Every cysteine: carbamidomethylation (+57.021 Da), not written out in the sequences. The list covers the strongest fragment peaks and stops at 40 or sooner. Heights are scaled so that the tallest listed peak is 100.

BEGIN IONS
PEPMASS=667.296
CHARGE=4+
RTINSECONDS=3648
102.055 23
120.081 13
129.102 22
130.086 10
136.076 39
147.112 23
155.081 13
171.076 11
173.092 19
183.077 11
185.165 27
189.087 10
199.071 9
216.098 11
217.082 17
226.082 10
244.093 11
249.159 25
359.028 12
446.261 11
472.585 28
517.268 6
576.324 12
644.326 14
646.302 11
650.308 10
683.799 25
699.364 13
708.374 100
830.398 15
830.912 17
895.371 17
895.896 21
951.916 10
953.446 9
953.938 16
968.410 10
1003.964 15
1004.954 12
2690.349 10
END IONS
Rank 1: EASENETDMEDPREIQTDSWRK
Estimated confidence: fairly confident
Mods: none | Molecular formula: C108H168N32O45S | Calculated monoisotopic mass: 2665.1562 Da | Cleavages seen: 7 of 21 | Protein: Nesprin-2 (SYNE2, Q8WXH0) | Location: 6359-6380 | Taxon: Homo sapiens | Order not fixed by the main ion series: E1-E6, D8-M9, E10-D11, P12-E14, I15-D18, S19-R21
Identified fragments: y1 (147.112) | y4 (576.324) | y8^2 (517.268) | y11^2 (708.374) | y11^3 (472.585) | y13^2 (830.398) | y15^2 (953.446) | y16^2 (1003.964) | y1-H2O (129.102) | y1-NH3 (130.086) | y11-H2O^2 (699.364) | b2-H2O (183.077) | a1 (102.055) | a2 (173.092) | int. SE-CO (189.087) | int. SE-H2O (199.071) | int. EN-CO (216.098) | int. SE (217.082) | int. EN-H2O (226.082) | int. EN (244.093)

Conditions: Sampled organism(s): Homo sapiens. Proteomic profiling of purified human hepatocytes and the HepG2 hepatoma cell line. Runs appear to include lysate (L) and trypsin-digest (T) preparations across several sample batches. Cleaved with trypsin. Fragmented using HCD.